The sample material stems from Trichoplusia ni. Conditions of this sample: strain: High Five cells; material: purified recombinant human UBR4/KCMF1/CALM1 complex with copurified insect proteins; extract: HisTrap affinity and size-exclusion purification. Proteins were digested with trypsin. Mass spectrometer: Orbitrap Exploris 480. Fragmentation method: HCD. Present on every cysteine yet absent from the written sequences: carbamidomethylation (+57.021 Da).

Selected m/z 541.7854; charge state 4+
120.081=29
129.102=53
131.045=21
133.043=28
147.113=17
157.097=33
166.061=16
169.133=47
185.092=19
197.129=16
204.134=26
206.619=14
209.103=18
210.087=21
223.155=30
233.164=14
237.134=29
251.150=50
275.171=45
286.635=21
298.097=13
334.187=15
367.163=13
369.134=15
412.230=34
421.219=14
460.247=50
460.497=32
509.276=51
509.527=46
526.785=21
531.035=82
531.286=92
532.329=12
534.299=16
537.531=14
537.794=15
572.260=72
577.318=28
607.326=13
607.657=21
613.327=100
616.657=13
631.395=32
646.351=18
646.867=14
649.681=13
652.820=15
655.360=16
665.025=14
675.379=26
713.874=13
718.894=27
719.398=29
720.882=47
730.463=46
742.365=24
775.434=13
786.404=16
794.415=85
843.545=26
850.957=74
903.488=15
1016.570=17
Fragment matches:
  120.081 imm(F)
  129.102 y1-H2O
  131.045 b1
  133.043 imm(C(cam))
  147.113 y1
  204.134 y2
  206.619 y4++
  210.087 b2-H2O
  275.171 y3
  286.635 y5++
  334.187 PVH internal
  369.134 CHA internal
  412.230 y4
  460.247 y16++++
  460.497 y16++++ isotope
  509.276 y18++++
  509.527 y18++++ isotope
  537.531 p-NH3++++
  572.260 y5
  613.327 y16+++
  646.351 y17+++
  655.360 y12++
  720.882 y13++
  742.365 y7
  794.415 y14++
  850.957 y15++
Best candidate: (+43.01)-SPVHLFMVRLAQGLCHAGK
Conf.: leaning
Measured neutral mass: 2163.112 Da